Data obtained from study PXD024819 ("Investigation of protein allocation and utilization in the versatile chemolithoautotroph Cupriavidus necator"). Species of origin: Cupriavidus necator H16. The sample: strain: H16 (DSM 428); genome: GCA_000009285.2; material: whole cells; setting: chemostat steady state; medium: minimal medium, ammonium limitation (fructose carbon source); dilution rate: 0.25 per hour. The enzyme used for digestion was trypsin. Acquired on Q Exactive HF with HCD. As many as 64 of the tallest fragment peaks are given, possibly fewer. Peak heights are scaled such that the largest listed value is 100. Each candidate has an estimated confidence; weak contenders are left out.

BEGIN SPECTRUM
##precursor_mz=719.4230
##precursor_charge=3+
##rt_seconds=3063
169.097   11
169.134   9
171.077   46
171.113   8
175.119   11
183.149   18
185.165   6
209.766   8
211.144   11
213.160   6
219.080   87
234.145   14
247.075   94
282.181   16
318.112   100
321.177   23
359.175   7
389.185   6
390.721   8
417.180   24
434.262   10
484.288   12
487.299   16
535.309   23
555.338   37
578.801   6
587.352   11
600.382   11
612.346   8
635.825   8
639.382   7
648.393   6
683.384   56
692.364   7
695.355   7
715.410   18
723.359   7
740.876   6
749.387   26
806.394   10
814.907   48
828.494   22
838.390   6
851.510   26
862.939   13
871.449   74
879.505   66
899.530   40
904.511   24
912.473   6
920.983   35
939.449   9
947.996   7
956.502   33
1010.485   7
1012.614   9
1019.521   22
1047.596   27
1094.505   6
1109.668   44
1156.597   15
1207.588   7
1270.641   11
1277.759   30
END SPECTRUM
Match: RVLDGAAPVPAPIAIQVEAIR 0.65; else RVLDGAAPVPAPLAIQVEAIR 0.35
Measured neutral mass: 2155.247 Da
Interpreted peaks (best match): 175.119 y1 | 587.352 y5 | 715.410 y6 | 828.494 y7 | 899.530 y8 | 1012.614 y9 | 1109.668 y10 | 555.338 y10(2+) | 1277.759 y12 | 639.382 y12(2+) | 484.288 b4 | 612.346 b6 | 683.384 b7 | 390.721 b8(2+) | 879.505 b9 | 1047.596 b11 | 851.510 a9 | 282.181 int API